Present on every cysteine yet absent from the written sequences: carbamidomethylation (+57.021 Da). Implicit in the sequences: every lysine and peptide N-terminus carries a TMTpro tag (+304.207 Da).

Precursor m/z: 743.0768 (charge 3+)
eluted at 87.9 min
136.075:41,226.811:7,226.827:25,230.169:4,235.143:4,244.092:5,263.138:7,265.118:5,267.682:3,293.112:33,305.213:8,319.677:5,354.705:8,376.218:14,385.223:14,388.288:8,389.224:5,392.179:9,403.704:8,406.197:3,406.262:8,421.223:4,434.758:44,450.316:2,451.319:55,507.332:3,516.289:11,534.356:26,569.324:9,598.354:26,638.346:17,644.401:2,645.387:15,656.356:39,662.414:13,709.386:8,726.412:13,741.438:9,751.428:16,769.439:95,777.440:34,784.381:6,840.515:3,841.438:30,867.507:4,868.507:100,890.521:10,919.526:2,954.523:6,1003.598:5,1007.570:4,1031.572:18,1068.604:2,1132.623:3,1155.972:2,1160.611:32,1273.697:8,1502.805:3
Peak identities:
ion	m/z
y1 +K	451.319
y2 +M[+15.9949]	598.354
y3 +Q	726.412
y4 +D	841.438
y4²⁺	421.223
y5 +I	954.523
b1 +T	406.262
b2 +Y	569.324
b3 +S	656.356
b4 +I	769.439
b5 +V	868.507
b6 +Y	1031.572
b7 +E	1160.611
b8 +L	1273.697
y2-CH4SO	534.356
y3-CH4SO	662.414
y3-NH3	709.386
y4-CH4SO	777.440
y4-CH4SO²⁺	389.224
y5-CH4SO	890.521
b3-H2O	638.346
b4-H2O	751.428
a5	840.515
a7	1132.623
int(VY-CO)	235.143
int(DQ)	244.092
int(VY)	263.138
int(YE-CO)	265.118
int(YE)	293.112
int(VYE)	392.179
int(YEL)	406.197
immonium Y	136.075
whole tag	305.213
Ranked matches:
  TYSIVYELIDQM[+15.9949]K (0.99)
Formula: C89[13C]14H165N17[15N]4O30S; Calculated monoisotopic mass: 2226.2103 Da; Residues whose order the peaks leave open: none

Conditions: Sample: Bdellovibrio bacteriovorus HD100. Sample conditions: strain: HD100 and K-12 MG1655; material: cell pellet; genotype: wild type; medium: Ca/HEPES buffer. Digestion was done with trypsin. Measured on Orbitrap Fusion Lumos.